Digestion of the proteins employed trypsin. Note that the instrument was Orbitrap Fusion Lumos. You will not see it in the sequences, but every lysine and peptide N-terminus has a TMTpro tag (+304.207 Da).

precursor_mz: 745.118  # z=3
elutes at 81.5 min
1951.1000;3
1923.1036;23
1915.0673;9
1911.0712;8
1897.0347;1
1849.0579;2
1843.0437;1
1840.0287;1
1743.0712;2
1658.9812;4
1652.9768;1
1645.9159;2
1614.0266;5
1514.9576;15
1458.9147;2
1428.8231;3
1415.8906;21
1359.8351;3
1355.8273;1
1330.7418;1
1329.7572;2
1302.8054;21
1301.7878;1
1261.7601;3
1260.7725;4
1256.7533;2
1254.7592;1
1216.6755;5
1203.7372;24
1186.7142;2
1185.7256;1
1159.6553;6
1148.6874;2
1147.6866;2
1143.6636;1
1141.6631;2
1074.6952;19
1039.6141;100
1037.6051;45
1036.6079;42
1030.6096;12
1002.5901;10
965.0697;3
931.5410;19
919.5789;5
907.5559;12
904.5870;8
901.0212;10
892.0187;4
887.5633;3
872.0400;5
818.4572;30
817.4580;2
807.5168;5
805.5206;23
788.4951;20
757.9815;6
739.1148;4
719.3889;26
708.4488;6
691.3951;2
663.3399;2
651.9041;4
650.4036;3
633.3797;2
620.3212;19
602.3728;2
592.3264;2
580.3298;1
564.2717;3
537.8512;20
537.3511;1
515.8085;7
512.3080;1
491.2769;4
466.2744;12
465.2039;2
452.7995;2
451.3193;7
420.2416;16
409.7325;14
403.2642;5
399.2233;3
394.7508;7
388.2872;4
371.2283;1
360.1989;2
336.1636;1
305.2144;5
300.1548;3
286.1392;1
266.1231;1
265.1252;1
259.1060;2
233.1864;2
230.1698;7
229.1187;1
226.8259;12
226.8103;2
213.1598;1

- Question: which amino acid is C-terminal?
  It is lysine (K).

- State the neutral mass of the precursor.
  2232.332 Da, calculated as (m/z − 1.00728) × 3.

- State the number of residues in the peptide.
  Its length is 15 residues.

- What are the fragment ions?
  213.1598  internal-VL
229.1187  internal-EV
286.1392  internal-VEG
300.1548  internal-AEV
305.2144  cleaved tag
394.7508  y4-17^2
399.2233  internal-AEVV
403.2642  y4^2
420.2416  b1
451.3193  y1
452.7995  y5^2
491.2769  b2
537.8512  y7^2
592.3264  a3
602.3728  y8^2
620.3212  b3
651.9041  y9^2
691.3951  a4
708.4488  y10^2
719.3889  b4
739.1148  p-18^3
757.9815  y11^2
788.4951  y4-17
805.5206  y4
807.5168  y12^2
818.4572  b5
872.0400  y13^2
887.5633  y5-17
892.0187  b14^2
904.5870  y5
907.5559  y14^2
931.5410  b6
1030.6096  b7
1074.6952  y7
1159.6553  b8
1185.7256  y8-18
1186.7142  y8-17
1203.7372  y8
1216.6755  b9
1302.8054  y9
1329.7572  b10
1415.8906  y10
1428.8231  b11
1514.9576  y11
1614.0266  y12
1743.0712  y13

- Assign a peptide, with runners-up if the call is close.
  DAEVVLVEGLVPTRK
Confidence in the match: near certain, 99%
Close rivals: none in contention

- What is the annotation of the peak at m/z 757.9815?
  m/z 757.9815 = y11^2; the last 11 residues (VLVEGLVPTRK), charge 2+.

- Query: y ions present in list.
  y1, y4, y5, y7, y8, y9, y10, y11, y12, y13 and y14.

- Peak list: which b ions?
  b1, b2, b3, b4, b5, b6, b7, b8, b9, b10, b11 and b14.